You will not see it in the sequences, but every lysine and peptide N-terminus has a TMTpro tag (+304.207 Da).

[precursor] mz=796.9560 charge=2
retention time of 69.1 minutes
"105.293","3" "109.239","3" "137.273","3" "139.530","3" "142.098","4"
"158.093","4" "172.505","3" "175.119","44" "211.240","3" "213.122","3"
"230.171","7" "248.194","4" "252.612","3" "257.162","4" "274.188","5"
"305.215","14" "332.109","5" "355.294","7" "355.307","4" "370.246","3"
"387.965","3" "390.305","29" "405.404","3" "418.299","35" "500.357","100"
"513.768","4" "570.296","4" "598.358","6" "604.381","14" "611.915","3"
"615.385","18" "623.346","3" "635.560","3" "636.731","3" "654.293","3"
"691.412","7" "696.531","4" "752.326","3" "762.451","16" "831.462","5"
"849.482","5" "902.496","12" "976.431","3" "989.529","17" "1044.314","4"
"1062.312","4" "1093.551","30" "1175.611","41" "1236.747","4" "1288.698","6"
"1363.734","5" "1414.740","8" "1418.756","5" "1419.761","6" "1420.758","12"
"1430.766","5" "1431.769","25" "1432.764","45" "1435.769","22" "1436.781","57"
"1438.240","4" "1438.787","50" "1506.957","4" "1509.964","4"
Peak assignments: 175.119 = y1, 274.188 = y2, 500.357 = y4, 615.385 = y5, 831.462 = y7, 902.496 = y8, 989.529 = y9, 1175.611 = y10, 418.299 = b1, 604.381 = b2, 691.412 = b3, 762.451 = b4, 849.482 = b5, 1093.551 = b7, 158.093 = y1-NH3, 257.162 = y2-NH3, 370.246 = y3-NH3, 598.358 = y5-NH3, 390.305 = a1, 332.109 = internal-SED, 305.215 = whole tag
Hits:
#1 LWSASEDLLVR [0.99]
Mods: only the fixed ones
Precursor error: +5.0 ppm
Share of listed intensity explained: 54%
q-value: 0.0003
Protein: Ras GTPase-activating-like protein IQGAP2 (Iqgap2, Q3UQ44)
Stretches of unproven order: none

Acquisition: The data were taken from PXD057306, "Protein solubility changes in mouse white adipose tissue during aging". Sample source (organism): Mus musculus. The study examines how protein solubility (the insoluble proteome) changes in mouse white adipose tissue with aging. Soluble and insoluble tissue fractions were labeled with 18-plex TMT, pooled into one mix, and analyzed as a series of basic pH reverse phase fractions. Sample details: run type: fraction series; material: white adipose tissue; fraction: basic pH reverse phase fraction 40. Proteolytic enzyme: trypsin. Acquisition: HCD on Q Exactive HF.